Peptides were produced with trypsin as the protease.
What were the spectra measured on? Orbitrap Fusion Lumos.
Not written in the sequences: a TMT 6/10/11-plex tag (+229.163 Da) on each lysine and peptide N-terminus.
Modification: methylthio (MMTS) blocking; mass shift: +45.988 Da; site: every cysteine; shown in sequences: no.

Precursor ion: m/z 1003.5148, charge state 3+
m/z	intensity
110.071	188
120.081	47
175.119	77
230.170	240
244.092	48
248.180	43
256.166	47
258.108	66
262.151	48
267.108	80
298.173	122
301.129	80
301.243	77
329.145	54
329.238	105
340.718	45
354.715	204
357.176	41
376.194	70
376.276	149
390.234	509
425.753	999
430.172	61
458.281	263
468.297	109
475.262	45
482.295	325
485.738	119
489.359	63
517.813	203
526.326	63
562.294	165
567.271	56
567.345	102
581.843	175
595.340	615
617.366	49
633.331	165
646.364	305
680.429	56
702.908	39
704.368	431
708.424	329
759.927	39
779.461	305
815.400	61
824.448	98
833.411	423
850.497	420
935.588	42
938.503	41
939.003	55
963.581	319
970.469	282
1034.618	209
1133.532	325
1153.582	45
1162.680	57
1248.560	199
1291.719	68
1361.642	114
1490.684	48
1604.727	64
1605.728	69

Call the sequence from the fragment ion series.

Neutral mass 3007.523 Da (precursor m/z 1003.5148, 3+).

Here is the y series, read from the C-terminus and starting from water plus a proton (19.018):
y1 175.119: +156.101 = R
y2 262.151: +87.032 = S
y3 376.194: +114.043 = N
y4 475.262: +99.068 = V
y5 562.294: +87.032 = S
y6 633.331: +71.037 = A
y7 704.368: +71.037 = A
y8 833.411: +129.043 = E
y9 970.469: +137.058 = H
y10 1133.532: +163.063 = Y
y11 1248.560: +115.028 = D
y12 1361.642: +113.082 = L/I
y13 1490.684: +129.042 = E
y14 1604.727: +114.043 = N
Subtracting the last y ion from MH+: 1403.80 = an open gap

Series: b; read from: N-terminus; start: a proton (1.007):
b1 329.238: +328.231 = V with the terminal +229.16
b2 458.281: +129.043 = E
b3 595.340: +137.059 = H
b4 708.424: +113.084 = L/I
b5 779.461: +71.037 = A
b6 850.497: +71.036 = A
b7 963.581: +113.084 = L/I
b8 1034.618: +71.037 = A
b9 1162.680: +128.062 = Q
b10 1291.719: +129.039 = E

The complement of y 1604.727 lies 113.09 from b 1291.719: L/I

The matched peptide is VEHIAALAQELNELDYHEAASVNSR, calculated mass 3007.520 Da. The masses do not tell L from I, so that choice is not read from the ladders.

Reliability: near certain, 99%
Interpreted peaks: 110.071 is Imm-H; 175.119 is y1; 230.170 is whole tag; 244.092 is internal NE; 256.166 is internal IAA; 258.108 is internal QE; 262.151 is y2; 267.108 is internal EH; 298.173 is b3++; 301.129 is internal YH; 301.243 is a1; 329.145 is internal AQE; 329.238 is b1; 354.715 is b4++; 357.176 is internal ELN; 376.194 is y3; 390.234 is b5++; 425.753 is b6++; 430.172 is internal YHE; 458.281 is b2; 475.262 is y4; 482.295 is b7++; 485.738 is y9++; 517.813 is b8++; 562.294 is y5; 567.271 is y10++; 567.345 is a3; 581.843 is b9++; 595.340 is b3; 633.331 is y6; 646.364 is b10++; 680.429 is a4; 702.908 is b11++; 704.368 is y7; 708.424 is b4; 759.927 is b12++; 779.461 is b5; 815.400 is y8-H2O; 824.448 is b13++; 833.411 is y8; 850.497 is b6; 935.588 is a7; 938.503 is b15++; 939.003 is b15++ 13C; 963.581 is b7; 970.469 is y9; 1034.618 is b8; 1133.532 is y10; 1162.680 is b9; 1248.560 is y11; 1291.719 is b10; 1361.642 is y12; 1490.684 is y13; 1604.727 is y14; 1605.728 is y14 13C